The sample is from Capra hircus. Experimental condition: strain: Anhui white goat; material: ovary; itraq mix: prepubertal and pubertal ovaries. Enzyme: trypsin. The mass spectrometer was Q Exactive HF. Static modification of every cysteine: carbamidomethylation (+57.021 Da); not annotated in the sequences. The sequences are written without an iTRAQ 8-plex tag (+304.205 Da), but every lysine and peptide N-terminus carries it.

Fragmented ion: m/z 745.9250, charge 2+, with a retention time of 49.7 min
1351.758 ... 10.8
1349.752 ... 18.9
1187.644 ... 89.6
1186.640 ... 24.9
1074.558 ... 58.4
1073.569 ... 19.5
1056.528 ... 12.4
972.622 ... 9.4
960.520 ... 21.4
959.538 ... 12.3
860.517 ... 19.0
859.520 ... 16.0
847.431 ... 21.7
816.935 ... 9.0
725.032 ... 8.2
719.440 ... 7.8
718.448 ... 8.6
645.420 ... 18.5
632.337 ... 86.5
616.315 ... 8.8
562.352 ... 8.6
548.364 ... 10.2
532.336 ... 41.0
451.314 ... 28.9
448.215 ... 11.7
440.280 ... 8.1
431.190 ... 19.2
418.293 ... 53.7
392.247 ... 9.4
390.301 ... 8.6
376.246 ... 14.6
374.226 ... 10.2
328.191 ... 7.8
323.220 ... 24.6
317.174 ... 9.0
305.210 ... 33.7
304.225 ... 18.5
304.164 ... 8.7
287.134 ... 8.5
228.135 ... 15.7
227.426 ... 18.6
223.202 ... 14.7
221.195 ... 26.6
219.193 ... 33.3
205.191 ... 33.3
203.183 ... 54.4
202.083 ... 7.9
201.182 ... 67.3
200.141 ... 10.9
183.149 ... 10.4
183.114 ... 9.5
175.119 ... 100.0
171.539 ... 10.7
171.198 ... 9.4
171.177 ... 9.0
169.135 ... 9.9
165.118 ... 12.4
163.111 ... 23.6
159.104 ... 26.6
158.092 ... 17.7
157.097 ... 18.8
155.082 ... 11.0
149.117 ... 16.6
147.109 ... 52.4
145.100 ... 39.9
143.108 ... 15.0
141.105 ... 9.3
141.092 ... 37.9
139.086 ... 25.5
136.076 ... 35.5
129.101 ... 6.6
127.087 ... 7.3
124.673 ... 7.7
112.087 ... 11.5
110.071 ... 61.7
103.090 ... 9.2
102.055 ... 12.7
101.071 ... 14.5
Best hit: INLVDLAGSER, favoured, 70%; or LNLVDLAGSER, outside chance, 30%
The I/L forms fit the peaks equally well.
Marked peaks (top candidate): 175.119 is y1+; 304.164 is y2+; 448.215 is y4+; 632.337 is y6+; 1073.569 is y10+; 418.293 is b1+; 532.336 is b2+; 645.420 is b3+; 859.520 is b5+; 972.622 is b6+; 158.092 is y1-NH3+; 287.134 is y2-NH3+; 431.190 is y4-NH3+; 1056.528 is y10-NH3+; 390.301 is a1+; 102.055 is immonium E; 112.087 is immonium R-NH3